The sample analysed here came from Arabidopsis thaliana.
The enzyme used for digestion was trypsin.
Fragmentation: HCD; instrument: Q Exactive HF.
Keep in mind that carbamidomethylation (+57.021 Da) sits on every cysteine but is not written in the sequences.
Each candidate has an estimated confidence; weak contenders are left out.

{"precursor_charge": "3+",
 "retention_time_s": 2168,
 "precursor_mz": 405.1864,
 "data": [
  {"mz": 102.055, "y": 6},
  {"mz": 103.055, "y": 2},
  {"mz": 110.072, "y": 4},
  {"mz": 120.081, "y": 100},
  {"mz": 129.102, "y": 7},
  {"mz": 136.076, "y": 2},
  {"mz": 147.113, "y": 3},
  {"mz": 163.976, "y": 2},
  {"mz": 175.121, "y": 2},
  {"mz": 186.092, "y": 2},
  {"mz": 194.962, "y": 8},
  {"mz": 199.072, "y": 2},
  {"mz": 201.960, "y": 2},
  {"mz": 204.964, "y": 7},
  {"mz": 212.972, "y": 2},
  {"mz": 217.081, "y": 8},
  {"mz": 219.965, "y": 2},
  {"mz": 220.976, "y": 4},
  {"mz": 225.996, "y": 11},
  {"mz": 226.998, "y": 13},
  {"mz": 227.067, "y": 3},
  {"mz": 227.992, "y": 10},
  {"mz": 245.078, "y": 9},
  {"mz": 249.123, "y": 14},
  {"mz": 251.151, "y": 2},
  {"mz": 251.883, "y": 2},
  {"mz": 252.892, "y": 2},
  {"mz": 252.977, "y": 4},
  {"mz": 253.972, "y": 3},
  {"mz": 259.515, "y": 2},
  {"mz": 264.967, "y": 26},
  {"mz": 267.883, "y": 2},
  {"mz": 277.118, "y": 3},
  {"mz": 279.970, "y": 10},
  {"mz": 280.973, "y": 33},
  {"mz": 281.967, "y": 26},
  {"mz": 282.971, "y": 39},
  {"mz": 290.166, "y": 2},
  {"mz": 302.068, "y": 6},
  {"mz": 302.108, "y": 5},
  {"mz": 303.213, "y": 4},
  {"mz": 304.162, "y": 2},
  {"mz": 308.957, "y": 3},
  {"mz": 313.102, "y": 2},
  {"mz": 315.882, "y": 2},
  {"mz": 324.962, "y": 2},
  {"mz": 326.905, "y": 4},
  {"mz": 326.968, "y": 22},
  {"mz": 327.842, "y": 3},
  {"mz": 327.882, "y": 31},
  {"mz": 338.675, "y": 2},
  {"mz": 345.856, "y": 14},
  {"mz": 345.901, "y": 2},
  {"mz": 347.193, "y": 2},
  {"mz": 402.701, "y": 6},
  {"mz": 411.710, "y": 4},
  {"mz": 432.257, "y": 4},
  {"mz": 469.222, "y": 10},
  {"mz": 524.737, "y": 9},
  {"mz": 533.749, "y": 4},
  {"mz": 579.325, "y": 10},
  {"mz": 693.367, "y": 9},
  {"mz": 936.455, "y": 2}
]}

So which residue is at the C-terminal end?
Lysine, K.

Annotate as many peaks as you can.
147.113 → y(1)+
303.213 → y(2)+
432.257 → y(3)+
579.325 → y(4)+
290.166 → y(4)++
693.367 → y(5)+
411.710 → y(6)++
469.222 → y(7)++
533.749 → y(8)++
277.118 → b(2)+
129.102 → y(1)-H2O+
338.675 → y(5)-NH3++
402.701 → y(6)-H2O++
524.737 → y(8)-H2O++
249.123 → a(2)+
102.055 → immonium E
120.081 → immonium F

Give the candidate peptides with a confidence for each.
FEDENFERK
Conf.: 99%

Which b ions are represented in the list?
b2.

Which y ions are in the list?
y1, y2, y3, y4, y5, y6, y7 and y8.

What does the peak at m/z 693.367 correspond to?
The peak at m/z 693.367 is assigned to y(5)+, which represents the last 5 residues (NFERK), charge 1+.

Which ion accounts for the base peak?
Identity of m/z 120.081: immonium F - the immonium ion of phenylalanine.